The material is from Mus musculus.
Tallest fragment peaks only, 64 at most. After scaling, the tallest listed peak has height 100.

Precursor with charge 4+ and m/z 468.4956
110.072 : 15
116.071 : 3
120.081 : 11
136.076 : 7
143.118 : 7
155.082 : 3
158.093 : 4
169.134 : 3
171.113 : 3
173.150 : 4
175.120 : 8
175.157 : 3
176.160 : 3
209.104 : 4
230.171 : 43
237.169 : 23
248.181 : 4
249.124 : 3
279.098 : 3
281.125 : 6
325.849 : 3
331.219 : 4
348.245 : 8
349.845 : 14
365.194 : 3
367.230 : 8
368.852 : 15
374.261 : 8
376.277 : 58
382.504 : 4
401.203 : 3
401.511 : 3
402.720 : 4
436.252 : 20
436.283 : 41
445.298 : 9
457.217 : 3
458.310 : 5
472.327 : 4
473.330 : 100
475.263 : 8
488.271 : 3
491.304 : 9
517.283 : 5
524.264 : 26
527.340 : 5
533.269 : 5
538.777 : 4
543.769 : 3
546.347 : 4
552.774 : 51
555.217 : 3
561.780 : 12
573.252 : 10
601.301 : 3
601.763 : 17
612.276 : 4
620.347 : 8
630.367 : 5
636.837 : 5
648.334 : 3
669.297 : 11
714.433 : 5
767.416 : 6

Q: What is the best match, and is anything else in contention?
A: [TMT6plex]-HS[Phospho]PDRQDGPVPK[TMT6plex]
Probability correct: 0.99

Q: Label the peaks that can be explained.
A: y2 (473.330) | y1 (376.277) | b8-H3PO4++ (552.774) | tag ion (230.171) | b7-H3PO4++ (524.264) | y2++ (237.169) | b2-H3PO4 (436.252) | b8++ (601.763) | Imm-H (110.072) | internal-PDRQDG (669.297) | b7++ (573.252) | b1 (367.230) | internal-PDRQD (612.276) | b7+++ (382.504) | b5-H3PO4++ (402.720) | internal-RQDG (457.217) | b4-H3PO4 (648.334) | b9-H3PO4++ (601.301) | b8+++ (401.511) | internal-GP (155.082)